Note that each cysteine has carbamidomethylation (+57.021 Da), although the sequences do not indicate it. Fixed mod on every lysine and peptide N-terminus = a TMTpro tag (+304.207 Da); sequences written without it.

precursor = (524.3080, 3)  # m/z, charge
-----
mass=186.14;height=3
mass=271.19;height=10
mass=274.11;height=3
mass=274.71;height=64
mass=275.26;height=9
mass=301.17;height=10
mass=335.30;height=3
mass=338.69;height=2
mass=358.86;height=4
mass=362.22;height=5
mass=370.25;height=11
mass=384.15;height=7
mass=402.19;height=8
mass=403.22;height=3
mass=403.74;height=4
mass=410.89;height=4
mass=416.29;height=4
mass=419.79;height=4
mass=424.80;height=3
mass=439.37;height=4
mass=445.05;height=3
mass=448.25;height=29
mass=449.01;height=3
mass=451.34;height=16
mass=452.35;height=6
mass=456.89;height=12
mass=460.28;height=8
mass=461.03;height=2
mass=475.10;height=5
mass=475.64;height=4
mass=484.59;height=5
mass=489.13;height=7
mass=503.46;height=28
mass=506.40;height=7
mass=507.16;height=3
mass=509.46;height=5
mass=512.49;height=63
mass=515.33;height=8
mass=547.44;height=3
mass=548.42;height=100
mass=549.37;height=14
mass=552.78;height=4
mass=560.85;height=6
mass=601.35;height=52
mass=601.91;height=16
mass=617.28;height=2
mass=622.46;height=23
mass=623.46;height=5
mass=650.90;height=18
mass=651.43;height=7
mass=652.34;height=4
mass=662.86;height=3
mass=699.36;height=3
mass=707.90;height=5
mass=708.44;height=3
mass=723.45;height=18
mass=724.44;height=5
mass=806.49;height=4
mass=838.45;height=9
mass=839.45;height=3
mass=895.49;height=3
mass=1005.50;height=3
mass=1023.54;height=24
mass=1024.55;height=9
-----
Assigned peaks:
y2++	274.71
y3++	338.69
b4++	362.22
b5++	419.79
y5++	424.80
b6++	448.25
y1	451.34
b7-H2O++	503.46
b2	509.46
b7++	512.49
y2	548.42
y2 M+1	549.37
b3	622.46
b3 M+1	623.46
b4	723.45
b4 M+1	724.44
b5	838.45
b5 M+1	839.45
b6	895.49
b7	1023.54
b7 M+1	1024.55
Suggested sequence: FGLTDGQPK
Chance of being right: 99%
Theoretical neutral mass: 1569.9012 Da
Cleavages seen: 7 of 8
Protein: RNA polymerase sigma factor SigA (sigA, A0A291QGY4)
Location: 463-471
Protein's organism: Streptomyces formicae

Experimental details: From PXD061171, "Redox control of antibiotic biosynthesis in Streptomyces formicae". Source species: Streptomyces formicae. Sample details: material: whole-cell biomass; medium: SFM agar; time: 5 days growth. Digestion: trypsin. Note that the data were acquired on Orbitrap Eclipse with CID fragmentation. Fragment masses are of low resolution, good to about 0.5 m/z.